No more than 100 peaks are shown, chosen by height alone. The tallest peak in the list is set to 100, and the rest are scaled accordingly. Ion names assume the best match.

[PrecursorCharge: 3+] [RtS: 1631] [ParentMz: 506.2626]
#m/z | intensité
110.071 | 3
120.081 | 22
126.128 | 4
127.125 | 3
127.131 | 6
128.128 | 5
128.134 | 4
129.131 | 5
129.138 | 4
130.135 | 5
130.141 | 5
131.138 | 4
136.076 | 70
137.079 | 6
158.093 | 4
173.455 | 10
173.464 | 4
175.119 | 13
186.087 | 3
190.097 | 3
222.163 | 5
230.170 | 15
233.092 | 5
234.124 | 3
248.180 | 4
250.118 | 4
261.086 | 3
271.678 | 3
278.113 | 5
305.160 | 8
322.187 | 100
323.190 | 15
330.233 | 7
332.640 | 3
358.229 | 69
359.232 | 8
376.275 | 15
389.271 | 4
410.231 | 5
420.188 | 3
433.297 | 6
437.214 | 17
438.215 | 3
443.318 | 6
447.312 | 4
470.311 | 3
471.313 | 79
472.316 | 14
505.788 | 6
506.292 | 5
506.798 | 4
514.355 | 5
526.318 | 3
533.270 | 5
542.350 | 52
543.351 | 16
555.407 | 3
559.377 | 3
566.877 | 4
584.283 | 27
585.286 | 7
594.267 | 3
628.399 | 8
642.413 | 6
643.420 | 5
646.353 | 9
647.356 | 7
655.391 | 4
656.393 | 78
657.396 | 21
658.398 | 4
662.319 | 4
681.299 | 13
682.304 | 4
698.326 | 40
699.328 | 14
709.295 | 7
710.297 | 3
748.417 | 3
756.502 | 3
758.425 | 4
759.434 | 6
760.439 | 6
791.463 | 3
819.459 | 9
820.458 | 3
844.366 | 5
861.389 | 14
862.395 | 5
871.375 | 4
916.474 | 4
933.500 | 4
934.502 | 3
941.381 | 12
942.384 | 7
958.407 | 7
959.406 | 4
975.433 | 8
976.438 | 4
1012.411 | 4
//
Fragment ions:
y1 +R 175.119
y2 +F 322.187
y3 +D 437.214
y4 +F 584.283
y5 +N 698.326
y6 +Y 861.389
y7 +N 975.433
b1 +(tmt)-Q 358.229
b2 +L 471.313
b3 +A 542.350
b4 +N 656.393
b5 +Y 819.459
b6 +N 933.500
y1-17 158.093
y2-17 305.160
y3-17 420.188
y5-17 681.299
y6-17 844.366
y7-17 958.407
b6-17 916.474
a1 330.233
a2 443.318
a3 514.355
a4 628.399
a5 791.463
internal AN 186.087
internal NY-28 250.118
internal NY 278.113
immonium F 120.081
immonium Y 136.076
whole tag 230.170
reporter ion 126.128
reporter ion 127.125
reporter ion 127.131
reporter ion 128.128
reporter ion 128.134
reporter ion 129.131
reporter ion 129.138
reporter ion 130.135
reporter ion 130.141
reporter ion 131.138
immonium Y 13C 137.079
y2 13C 323.190
b1 13C 359.232
y3 13C 438.215
b2 13C 472.316
b3 13C 543.351
y4 13C 585.286
b4 13C 657.396
b4 13C2 658.398
y5-17 13C 682.304
y5 13C 699.328
b5 13C 820.458
y6 13C 862.395
b6 13C 934.502
y7-17 13C 959.406
y7 13C 976.438
Leading candidate: (tmt)-QLANYNFDFR
How sure: 0.99
Mods: a TMT 6/10/11-plex tag on the N-terminus | Chemical formula: C67[13C]4H102N17[15N]O19 | Calculated mass: 1515.7673 Da | Precursor error: -0.9 ppm | Bonds covered: 9 of 9 | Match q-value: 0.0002 | Protein: Phosphatidylserine lipase ABHD16A (ABHD16A, O95870) | Protein positions: 145-154 | Taxon: Homo sapiens | Observed mass: 1515.766 Da

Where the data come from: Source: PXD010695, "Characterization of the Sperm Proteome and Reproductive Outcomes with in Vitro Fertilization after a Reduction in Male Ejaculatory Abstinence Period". Sample species: Homo sapiens. The study asks why semen from a short ejaculatory abstinence gives better sperm quality and IVF outcomes. Normal men gave a semen sample after 3–7 days of abstinence and a second one after 1–3 hours, and sperm proteomes and protein lysine modifications were compared between the two abstinence periods. Conditions of this sample: material: sperm from semen; clinical group: normal. Proteins were digested with trypsin. Instrument: Orbitrap Fusion; fragmentation: HCD.